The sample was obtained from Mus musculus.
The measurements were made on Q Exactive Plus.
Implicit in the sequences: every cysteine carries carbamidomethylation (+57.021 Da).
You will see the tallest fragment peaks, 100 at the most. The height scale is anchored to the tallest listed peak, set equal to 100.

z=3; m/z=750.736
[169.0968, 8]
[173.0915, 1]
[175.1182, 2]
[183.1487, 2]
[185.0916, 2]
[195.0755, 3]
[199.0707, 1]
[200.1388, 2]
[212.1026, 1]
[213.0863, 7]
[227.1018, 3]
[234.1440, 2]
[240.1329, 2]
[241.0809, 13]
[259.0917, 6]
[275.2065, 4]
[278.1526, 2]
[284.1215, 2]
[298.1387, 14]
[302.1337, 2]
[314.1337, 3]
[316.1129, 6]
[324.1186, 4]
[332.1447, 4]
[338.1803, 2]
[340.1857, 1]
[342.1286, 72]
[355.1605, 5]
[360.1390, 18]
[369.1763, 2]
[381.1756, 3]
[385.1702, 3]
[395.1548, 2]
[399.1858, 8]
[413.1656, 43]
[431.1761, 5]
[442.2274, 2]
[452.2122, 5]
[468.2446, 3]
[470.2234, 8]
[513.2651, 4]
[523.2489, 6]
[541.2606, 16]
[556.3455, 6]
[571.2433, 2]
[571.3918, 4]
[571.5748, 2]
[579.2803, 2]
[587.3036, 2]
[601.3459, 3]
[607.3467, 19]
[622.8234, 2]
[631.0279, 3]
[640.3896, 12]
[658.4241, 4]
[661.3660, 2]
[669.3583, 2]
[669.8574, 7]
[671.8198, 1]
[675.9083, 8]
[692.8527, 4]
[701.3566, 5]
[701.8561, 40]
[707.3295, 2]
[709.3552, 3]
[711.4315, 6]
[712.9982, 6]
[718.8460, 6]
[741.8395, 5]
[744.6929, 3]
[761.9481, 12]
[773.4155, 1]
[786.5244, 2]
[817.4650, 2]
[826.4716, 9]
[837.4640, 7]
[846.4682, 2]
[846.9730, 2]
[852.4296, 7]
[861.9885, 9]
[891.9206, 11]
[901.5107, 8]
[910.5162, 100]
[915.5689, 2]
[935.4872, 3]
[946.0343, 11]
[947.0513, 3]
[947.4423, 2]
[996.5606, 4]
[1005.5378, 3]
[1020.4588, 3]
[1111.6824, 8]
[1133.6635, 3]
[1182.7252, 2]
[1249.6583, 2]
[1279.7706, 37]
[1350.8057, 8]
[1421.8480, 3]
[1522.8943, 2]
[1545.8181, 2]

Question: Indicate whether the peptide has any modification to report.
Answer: Yes. Present: acetylation on the N-terminus.

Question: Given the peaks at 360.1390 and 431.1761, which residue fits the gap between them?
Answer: The separation is 71.0371, consistent with alanine (A) at residue mass 71.0371.

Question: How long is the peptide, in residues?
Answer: 22 amino acid residues.

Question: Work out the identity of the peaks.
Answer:
| m/z | ion |
|---|---|
| 275.2065 | y2 +KK |
| 571.3918 | y5 +PAK |
| 658.4241 | y6 +S |
| 786.5244 | y7 +K |
| 915.5689 | y8 +E |
| 1111.6824 | y10 +PV |
| 556.3455 | y10 2+ |
| 1182.7252 | y11 +A |
| 1279.7706 | y12 +P |
| 640.3896 | y12 2+ |
| 1350.8057 | y13 +A |
| 675.9083 | y13 2+ |
| 1421.8480 | y14 +A |
| 711.4315 | y14 2+ |
| 1522.8943 | y15 +T |
| 761.9481 | y15 2+ |
| 826.4716 | y16 2+ +E |
| 861.9885 | y17 2+ +A |
| 910.5162 | y18 2+ +P |
| 946.0343 | y19 2+ +A |
| 631.0279 | y19 3+ |
| 996.5606 | y20 2+ +T |
| 259.0917 | b2 +(ac)-SE |
| 360.1390 | b3 +T |
| 431.1761 | b4 +A |
| 817.4650 | y16-H2O 2+ |
| 901.5107 | y18-H2O 2+ |
| 241.0809 | b2-H2O |
| 342.1286 | b3-H2O |
| 413.1656 | b4-H2O |
| 332.1447 | a3 |
| 169.0968 | internal AP |
| 173.0915 | internal TA |
| 185.0916 | internal SP |
| 200.1388 | internal AK |
| 240.1329 | internal APA |
| 284.1215 | internal ETA-H2O |
| 298.1387 | internal PAE |
| 302.1337 | internal ETA |
| 369.1763 | internal APAE |
| 399.1858 | internal ETAP |
| 442.2274 | internal EKSP |
| 470.2234 | internal PAETA |
| 541.2606 | internal PAETAA |

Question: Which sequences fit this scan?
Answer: (ac)-SETAPAETAAPAPVEKSPAKKK (almost certain)